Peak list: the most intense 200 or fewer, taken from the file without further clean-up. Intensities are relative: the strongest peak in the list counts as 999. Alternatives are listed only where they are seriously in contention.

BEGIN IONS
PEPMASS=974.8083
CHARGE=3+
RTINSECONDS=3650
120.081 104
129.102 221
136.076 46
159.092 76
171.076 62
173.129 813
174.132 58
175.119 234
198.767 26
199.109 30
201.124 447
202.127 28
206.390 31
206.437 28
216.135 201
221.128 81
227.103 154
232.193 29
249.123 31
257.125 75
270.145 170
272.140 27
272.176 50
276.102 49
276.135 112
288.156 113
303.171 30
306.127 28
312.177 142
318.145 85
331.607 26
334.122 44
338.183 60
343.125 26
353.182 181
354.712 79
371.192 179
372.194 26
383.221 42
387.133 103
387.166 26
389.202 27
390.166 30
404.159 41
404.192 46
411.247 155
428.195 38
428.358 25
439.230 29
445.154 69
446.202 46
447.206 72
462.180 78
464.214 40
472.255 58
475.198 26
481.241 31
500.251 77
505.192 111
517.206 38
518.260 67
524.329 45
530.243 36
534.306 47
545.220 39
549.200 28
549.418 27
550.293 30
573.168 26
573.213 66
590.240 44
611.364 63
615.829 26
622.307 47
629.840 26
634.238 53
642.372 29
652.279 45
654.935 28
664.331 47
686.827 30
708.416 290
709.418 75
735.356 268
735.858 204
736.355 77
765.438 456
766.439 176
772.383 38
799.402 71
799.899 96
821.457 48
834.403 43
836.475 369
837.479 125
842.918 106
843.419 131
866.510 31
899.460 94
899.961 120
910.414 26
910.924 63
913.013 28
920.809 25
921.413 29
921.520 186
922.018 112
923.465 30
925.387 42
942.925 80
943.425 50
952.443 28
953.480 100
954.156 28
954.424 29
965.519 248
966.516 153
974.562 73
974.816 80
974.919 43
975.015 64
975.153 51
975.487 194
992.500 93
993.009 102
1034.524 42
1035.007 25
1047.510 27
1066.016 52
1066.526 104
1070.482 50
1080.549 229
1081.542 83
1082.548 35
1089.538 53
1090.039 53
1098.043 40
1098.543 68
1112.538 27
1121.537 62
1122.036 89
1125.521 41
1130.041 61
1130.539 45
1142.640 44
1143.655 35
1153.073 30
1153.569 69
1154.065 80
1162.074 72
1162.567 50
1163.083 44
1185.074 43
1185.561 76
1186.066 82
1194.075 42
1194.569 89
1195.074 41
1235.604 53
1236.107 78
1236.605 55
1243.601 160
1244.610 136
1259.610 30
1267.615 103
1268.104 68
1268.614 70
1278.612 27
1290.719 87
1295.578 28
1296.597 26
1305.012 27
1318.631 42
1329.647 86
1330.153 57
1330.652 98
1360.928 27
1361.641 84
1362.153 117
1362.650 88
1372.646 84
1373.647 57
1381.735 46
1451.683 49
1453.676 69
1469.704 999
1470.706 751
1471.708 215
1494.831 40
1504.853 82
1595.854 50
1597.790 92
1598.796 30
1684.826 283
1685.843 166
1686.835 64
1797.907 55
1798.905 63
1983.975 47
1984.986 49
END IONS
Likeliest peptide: SLSTFQQM[Oxidation]WISKPEYDEAGPSIVHR
Probability correct: 99%
Theoretical neutral mass: 2921.4018 Da; Error: +0.4 ppm; Protein match: Actin, gamma-enteric smooth muscle (ACTG2, P63267); Organism: Homo sapiens
Peak annotations:
- imm(F), 120.08
- imm(Y), 136.08
- imm(W), 159.09
- a2, 173.13
- a2 isotope, 174.13
- y1, 175.12
- internal-PE-28, 199.11
- b2, 201.12
- b2 isotope, 202.13
- internal-SK, 216.14
- internal-TF-28, 221.13
- internal-PE, 227.10
- internal-TF, 249.12
- internal-QQ, 257.13
- b3-18, 270.15
- internal-QM[Oxidation], 276.10
- internal-FQ, 276.14
- b3, 288.16
- internal-M[Oxidation]W-28, 306.13
- y2, 312.18
- internal-M[Oxidation]W, 334.12
- y6^2, 354.71
- b4-18, 371.19
- b4-18 isotope, 372.19
- y7^2, 383.22
- b4, 389.20
- internal-PEY, 390.17
- internal-QQM[Oxidation], 404.16
- internal-FQQ, 404.19
- y3, 411.25
- internal-M[Oxidation]WI, 447.21
- internal-QM[Oxidation]W, 462.18
- internal-STFQ, 464.21
- internal-PEYD, 505.19
- b5-18, 518.26
- y4, 524.33
- internal-PSIVH, 534.31
- internal-QQM[Oxidation]W, 590.24
- y5, 611.36
- y11^2, 622.31
- internal-PEYDE, 634.24
- b6, 664.33
- y12^2, 686.83
- y6, 708.42
- y6 isotope, 709.42
- y13^2, 735.36
- y13^2 isotope, 735.86
- y13^2 2nd isotope, 736.36
- y7, 765.44
- y7 isotope, 766.44
- y14^2, 799.40
- y14^2 isotope, 799.90
- y15-17^2, 834.40
- y8, 836.48
- y8 isotope, 837.48
- y15^2, 842.92
- y15^2 isotope, 843.42
- y16^2, 899.46
- y16^2 isotope, 899.96
- b8-18, 921.41
- p-64^3, 953.48
- y9, 965.52
- y9 isotope, 966.52
- y17^2, 992.50
- y17^2 isotope, 993.01
- y18^2, 1066.02
- y18^2 isotope, 1066.53
- b18-18^2, 1070.48
- y10, 1080.55
- y19-64^2, 1098.04
- y19-64^2 isotope, 1098.54
- y19-17^2, 1121.54
- y19-17^2 isotope, 1122.04
- y19^2, 1130.04
- y19^2 isotope, 1130.54
- y20-64^2, 1162.07
- y20-64^2 isotope, 1162.57
- y20-18^2, 1185.07
- y20-17^2, 1185.56
- y20-17^2 isotope, 1186.07
- y20^2, 1194.08
- y20^2 isotope, 1194.57
- y20^2 2nd isotope, 1195.07
- y21-64^2, 1235.60
- y21-64^2 isotope, 1236.11
- y21-64^2 2nd isotope, 1236.61
- y11, 1243.60
- y11 isotope, 1244.61
- y21^2, 1267.62
- y23-64^2, 1329.65
- y23-64^2 isotope, 1330.15
- y23-64^2 2nd isotope, 1330.65
- y23^2, 1361.64
- y23^2 isotope, 1362.15
- y23^2 2nd isotope, 1362.65
- y12, 1372.65
- y12 isotope, 1373.65
- y13-18, 1451.68
- y13, 1469.70
- y13 isotope, 1470.71
- y13 2nd isotope, 1471.71
- y14, 1597.79
- y14 isotope, 1598.80
- y15, 1684.83
- y15 isotope, 1685.84
- y15 2nd isotope, 1686.84
- y16, 1797.91
- y16 isotope, 1798.91
- y17, 1983.98
- y17 isotope, 1984.99

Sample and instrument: The sample material stems from Homo sapiens. Conditions of this sample: clinical group: histologically normal; time: fetal; material: gut; extract: basic reversed-phase peptide fractionation; method: basic reversed-phase fractionation, LTQ Orbitrap Elite; fraction: 02. The peptide ions were fragmented by HCD.